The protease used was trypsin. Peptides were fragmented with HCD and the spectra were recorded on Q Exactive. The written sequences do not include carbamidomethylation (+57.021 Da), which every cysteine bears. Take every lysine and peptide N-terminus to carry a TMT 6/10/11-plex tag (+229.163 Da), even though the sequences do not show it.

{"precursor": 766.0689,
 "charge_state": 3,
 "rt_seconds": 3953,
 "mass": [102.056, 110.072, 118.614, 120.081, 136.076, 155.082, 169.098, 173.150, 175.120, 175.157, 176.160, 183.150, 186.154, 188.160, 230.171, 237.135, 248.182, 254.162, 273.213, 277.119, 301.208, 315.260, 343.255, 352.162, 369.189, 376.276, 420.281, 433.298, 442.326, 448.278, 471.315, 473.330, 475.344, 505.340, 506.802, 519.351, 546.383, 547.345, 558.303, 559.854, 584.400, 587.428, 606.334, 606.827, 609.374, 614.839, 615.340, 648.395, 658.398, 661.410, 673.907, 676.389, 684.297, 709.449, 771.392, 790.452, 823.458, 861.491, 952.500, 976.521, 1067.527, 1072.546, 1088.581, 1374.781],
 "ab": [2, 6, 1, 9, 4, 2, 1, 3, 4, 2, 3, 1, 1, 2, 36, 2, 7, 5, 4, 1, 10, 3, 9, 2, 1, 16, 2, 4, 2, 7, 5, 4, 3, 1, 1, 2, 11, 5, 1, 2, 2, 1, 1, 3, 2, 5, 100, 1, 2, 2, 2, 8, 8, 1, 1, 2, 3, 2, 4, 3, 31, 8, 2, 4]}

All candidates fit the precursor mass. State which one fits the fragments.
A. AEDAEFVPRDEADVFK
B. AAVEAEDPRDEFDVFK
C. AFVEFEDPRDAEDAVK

Answer: C

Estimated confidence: 0.99
Identified fragments: 615.34 [y9²⁺]; 230.17 [whole tag]; 1067.53 [b7]; 376.28 [y1]; 546.38 [y3]; 301.21 [b1]; 120.08 [F immonium]; 684.30 [int PRDAED]; 676.39 [b4]; 448.28 [b2]; 547.35 [b3]; 254.16 [int PR]; 273.21 [a1]; 952.50 [b6]; 823.46 [b5]; 976.52 [y7]; 606.83 [y9-NH3²⁺]; 475.34 [y2]; 102.06 [E immonium]; 661.41 [y4]; 420.28 [a2]; 519.35 [a3]; 790.45 [y5]; 861.49 [y6]; 369.19 [int DPR]; 648.40 [a4]; 277.12 [int EF]; 606.33 [y9-H2O²⁺]; 558.30 [y8-NH3²⁺]